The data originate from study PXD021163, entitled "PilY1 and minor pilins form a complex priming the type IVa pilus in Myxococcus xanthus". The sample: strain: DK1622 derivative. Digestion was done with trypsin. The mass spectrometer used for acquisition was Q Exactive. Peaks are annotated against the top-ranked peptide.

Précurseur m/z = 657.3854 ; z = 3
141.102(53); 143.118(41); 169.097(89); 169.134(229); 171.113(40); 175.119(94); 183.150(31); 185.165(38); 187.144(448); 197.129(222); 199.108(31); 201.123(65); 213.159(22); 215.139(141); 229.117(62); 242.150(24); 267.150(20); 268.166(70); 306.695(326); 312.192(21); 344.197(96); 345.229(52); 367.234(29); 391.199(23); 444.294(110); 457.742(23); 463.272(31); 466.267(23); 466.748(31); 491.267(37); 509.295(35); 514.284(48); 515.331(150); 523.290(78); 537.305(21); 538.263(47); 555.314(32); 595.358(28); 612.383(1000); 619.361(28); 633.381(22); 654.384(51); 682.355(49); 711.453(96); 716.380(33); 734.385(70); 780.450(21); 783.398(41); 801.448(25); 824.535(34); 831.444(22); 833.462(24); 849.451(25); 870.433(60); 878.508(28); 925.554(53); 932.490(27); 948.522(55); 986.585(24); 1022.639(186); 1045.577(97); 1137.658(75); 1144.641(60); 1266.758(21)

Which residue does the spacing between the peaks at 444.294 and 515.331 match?
The residue mass of alanine (A) is 71.037, which matches the gap of 71.037.

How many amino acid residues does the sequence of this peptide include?
It contains 18 residues.

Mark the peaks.
175.119: y1+; 345.229: y3+; 444.294: y4+; 515.331: y5+; 612.383: y6+; 306.695: y6++; 711.453: y7+; 824.535: y8+; 1022.639: y10+; 1137.658: y11+; 633.381: y12++; 780.450: y14++; 878.508: y16++; 215.139: b2+; 312.192: b3+; 948.522: b8+; 1045.577: b9+; 523.290: b9++; 595.358: y6-NH3+; 197.129: b2-H2O+; 514.284: b9-H2O++; 187.144: a2+; 141.102: PA-CO internal; 143.118: AV-CO internal; 169.097: PA internal; 171.113: AV internal; 185.165: LV-CO internal; 199.108: PT internal; 213.159: LV internal; 268.166: VPA internal; 344.197: PVF internal; 367.234: VPAV internal; 391.199: FKD internal; 491.267: PVFF internal; 538.263: FFKD internal; 619.361: PVFFK internal; 734.385: PVFFKD internal

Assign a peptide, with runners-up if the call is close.
TLPVFFKDPTLVPAVVAR
Posterior probability: 99%
Next best: none close